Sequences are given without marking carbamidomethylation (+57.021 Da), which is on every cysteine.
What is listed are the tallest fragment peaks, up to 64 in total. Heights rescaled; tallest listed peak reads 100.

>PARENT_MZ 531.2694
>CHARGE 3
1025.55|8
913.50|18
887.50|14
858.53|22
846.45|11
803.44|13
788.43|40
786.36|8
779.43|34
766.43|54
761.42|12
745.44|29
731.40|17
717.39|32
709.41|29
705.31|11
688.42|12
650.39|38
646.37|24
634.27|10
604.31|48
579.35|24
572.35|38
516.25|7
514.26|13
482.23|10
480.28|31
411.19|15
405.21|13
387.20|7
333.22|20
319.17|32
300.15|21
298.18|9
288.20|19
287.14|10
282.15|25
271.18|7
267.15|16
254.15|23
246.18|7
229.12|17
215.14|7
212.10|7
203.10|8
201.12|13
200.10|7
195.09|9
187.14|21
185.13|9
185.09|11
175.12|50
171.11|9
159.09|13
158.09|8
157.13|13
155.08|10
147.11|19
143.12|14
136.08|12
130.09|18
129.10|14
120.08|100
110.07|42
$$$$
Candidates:
  MTAMQAAVALAQTER	0.99
Molecular formula: C65H114N20O22S2
Theoretical neutral mass: 1590.7858 Da
Precursor mass error: +0.4 ppm
Bonds covered: 7 of 14
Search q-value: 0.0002
From protein: dTDP-3-amino-3,6-dideoxy-alpha-D-galactopyranose transaminase (fdtB1, A0ABY3YU53)
Protein positions: 222-236
Observed mass: 1590.786 Da
Order not shown by the fragments: M1-A6, A11-Q12, T13-E14
Annotation: y_1 at 175.12, y_5 at 604.31, y_7 at 788.43, y_6 at 717.39, y_8 at 887.50, y_3 at 405.21, b_7 at 705.31, y_2-NH3 at 287.14, b_6 at 634.27, y_1-NH3 at 158.09, y_4-NH3 at 516.25, y_3-H2O at 387.20

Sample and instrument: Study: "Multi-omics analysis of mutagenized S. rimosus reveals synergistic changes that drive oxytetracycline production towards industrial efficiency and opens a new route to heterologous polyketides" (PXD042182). This one is from Streptomyces rimosus subsp. rimosus. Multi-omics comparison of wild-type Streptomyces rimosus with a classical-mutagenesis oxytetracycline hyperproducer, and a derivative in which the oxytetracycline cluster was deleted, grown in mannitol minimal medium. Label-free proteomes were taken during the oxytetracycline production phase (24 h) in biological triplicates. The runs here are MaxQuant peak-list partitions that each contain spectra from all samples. Sample conditions: material: cells. Enzyme used for proteolysis: trypsin. Acquired on Q Exactive HF. Peaks come from MaxQuant's processed lists, in which most multiply charged fragments are given as 1+.